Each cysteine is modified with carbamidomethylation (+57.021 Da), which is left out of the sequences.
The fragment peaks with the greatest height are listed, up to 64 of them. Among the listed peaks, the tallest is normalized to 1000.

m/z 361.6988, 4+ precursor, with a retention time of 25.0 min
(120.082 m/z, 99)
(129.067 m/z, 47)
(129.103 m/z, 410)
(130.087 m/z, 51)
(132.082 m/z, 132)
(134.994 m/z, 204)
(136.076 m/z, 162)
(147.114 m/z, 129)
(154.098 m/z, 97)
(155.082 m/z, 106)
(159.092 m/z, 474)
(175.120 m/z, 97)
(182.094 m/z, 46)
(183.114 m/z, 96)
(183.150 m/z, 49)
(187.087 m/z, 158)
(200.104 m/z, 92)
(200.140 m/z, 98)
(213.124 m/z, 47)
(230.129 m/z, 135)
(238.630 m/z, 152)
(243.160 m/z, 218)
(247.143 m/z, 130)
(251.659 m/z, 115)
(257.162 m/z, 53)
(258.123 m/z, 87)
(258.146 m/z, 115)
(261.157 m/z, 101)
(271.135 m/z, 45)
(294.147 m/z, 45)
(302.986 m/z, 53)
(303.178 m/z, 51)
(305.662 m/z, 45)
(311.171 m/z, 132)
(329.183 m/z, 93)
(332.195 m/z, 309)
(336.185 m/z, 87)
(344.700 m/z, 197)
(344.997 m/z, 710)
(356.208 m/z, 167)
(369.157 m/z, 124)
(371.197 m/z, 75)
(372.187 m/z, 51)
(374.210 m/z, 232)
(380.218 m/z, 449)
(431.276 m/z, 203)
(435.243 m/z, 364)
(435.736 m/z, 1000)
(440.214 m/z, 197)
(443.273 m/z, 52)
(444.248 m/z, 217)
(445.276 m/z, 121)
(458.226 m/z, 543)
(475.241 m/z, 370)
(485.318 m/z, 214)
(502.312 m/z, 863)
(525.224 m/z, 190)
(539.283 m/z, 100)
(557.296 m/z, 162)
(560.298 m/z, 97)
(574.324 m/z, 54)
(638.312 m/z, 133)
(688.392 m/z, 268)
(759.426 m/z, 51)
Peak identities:
m/z 147.114: y1 +K
m/z 431.276: y3 +QR
m/z 502.312: y4 +A
m/z 251.659: y4^2+
m/z 688.392: y5 +W
m/z 344.700: y5^2+
m/z 759.426: y6 +A
m/z 380.218: y6^2+
m/z 444.248: y7^2+ +Q
m/z 200.140: b2 +KA
m/z 329.183: b3 +E
m/z 458.226: b4 +E
m/z 557.296: b5 +V
m/z 129.103: y1-18
m/z 130.087: y1-17
m/z 336.185: y5-17^2+
m/z 435.736: y7-17^2+
m/z 183.114: b2-17
m/z 311.171: b3-18
m/z 440.214: b4-18
m/z 539.283: b5-18
m/z 200.104: int(QA)
m/z 230.129: int(AW-28)
m/z 258.123: int(AW)
m/z 356.208: int(AQR)
m/z 159.092: immonium W
Match: KAEEVQAWAQRK 98%
Molecular formula: C63H102N20O19; Mass error: +2.1 ppm; Matched intensity: 55%; Backbone bonds with an ion: 9 of 11; Measured neutral mass: 1442.766 Da; Residues whose order the peaks leave open: K1-A2, Q10-R11

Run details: The sample material stems from Homo sapiens. Digest: trypsin. The method of fragmentation was HCD.